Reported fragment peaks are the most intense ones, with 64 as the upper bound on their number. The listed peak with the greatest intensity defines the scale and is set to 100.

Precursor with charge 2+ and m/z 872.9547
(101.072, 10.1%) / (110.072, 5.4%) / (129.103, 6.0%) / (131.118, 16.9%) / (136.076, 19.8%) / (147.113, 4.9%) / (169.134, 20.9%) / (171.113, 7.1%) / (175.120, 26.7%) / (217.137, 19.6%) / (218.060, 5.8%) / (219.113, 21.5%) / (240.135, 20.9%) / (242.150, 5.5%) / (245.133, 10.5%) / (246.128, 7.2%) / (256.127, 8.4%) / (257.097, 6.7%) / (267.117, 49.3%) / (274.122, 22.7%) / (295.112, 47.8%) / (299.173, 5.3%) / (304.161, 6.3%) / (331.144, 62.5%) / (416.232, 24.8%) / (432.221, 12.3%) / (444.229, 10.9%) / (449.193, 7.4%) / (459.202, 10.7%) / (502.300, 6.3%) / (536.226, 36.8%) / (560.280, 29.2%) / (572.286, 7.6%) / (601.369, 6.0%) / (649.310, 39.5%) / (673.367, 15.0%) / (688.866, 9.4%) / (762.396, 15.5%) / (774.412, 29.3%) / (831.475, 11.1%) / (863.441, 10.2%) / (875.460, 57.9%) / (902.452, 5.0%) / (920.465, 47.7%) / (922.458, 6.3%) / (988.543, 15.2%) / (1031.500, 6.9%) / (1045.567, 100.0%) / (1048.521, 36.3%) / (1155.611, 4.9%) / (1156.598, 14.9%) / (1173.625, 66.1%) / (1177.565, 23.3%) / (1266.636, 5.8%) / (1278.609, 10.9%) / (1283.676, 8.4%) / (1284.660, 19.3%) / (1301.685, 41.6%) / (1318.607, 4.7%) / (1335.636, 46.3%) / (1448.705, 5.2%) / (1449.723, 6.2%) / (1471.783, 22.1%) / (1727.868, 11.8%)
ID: LC(+57.02)GLQQGLTTIQQER
P(correct): 0.99
PTMs: carbamidomethylation on C2; Formula: C72H125N23O25S; Calculated mass: 1743.8938 Da; Protein's organism: Trypanosoma brucei; Observed mass: 1743.895 Da
Ions assigned: 101.072 -> imm Q, 171.113 -> internal GL, 175.120 -> y_1, 218.060 -> internal C(+57.02)G, 242.150 -> internal LQ, 246.128 -> a_2, 274.122 -> b_2, 299.173 -> internal GLQ, 304.161 -> y_2, 331.144 -> b_3, 416.232 -> a_4, 432.221 -> y_3, 444.229 -> b_4, 459.202 -> internal C(+57.02)GLQ, 560.280 -> y_4, 572.286 -> b_5, 673.367 -> y_5, 774.412 -> y_6, 875.460 -> y_7, 988.543 -> y_8, 1045.567 -> y_9, 1155.611 -> y_10-H2O, 1156.598 -> y_10-NH3, 1173.625 -> y_10, 1283.676 -> y_11-H2O, 1284.660 -> y_11-NH3, 1301.685 -> y_11, 1471.783 -> y_13

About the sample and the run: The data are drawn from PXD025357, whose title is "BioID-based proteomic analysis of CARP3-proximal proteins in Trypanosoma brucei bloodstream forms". The sample was prepared from Trypanosoma brucei. Experimental condition: material: cells; time: bloodstream form. Protease used: trypsin. Acquired on Q Exactive. Fragment peaks have been charge-reduced to 1+ wherever their charge could be determined.